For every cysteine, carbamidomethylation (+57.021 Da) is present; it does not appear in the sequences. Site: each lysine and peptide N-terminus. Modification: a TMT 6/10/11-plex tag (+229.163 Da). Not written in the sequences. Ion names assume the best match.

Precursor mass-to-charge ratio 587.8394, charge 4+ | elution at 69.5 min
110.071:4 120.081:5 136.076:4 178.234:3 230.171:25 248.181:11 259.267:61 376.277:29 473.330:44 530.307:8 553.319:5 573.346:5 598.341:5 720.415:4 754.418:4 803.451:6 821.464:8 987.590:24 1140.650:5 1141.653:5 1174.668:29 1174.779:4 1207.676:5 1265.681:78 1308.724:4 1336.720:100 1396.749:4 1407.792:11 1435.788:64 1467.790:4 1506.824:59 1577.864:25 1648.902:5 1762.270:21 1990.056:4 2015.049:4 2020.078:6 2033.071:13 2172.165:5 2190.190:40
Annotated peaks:
376.277	y1
473.330	y2
987.590	b5
1265.681	b7
1336.720	b8
1435.788	b9
1506.824	b10
1577.864	b11
1648.902	b12
1308.724	a8
1407.792	a9
136.076	imm(Y)
230.171	tag ion
Putative IDs:
#1 DGKIDYDAVAAAINPK - confident
Mods: only the fixed ones
Monoisotopic mass: 2347.3356 Da
Precursor error: -3.0 ppm
Explained intensity: 63%
Bonds covered: 9 of 15
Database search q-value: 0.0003
Source protein: Uncharacterized protein YnbB (ynbB, P94479)
Precursor neutral mass: 2347.328 Da
Order not fixed by the main ion series: D1-D5, Y6-D7, I13-N14

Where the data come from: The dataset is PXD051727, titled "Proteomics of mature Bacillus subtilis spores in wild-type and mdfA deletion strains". Material from Bacillus subtilis PY79 was analysed. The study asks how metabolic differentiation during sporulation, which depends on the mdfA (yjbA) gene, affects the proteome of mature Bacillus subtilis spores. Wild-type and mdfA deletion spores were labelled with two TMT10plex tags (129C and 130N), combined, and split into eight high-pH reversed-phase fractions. The sample: strain: PY79; material: mature spores; extract: high pH reversed-phase peptide fraction; fraction: 5. The proteins were cleaved with trypsin. The mass spectrometer was Orbitrap Fusion.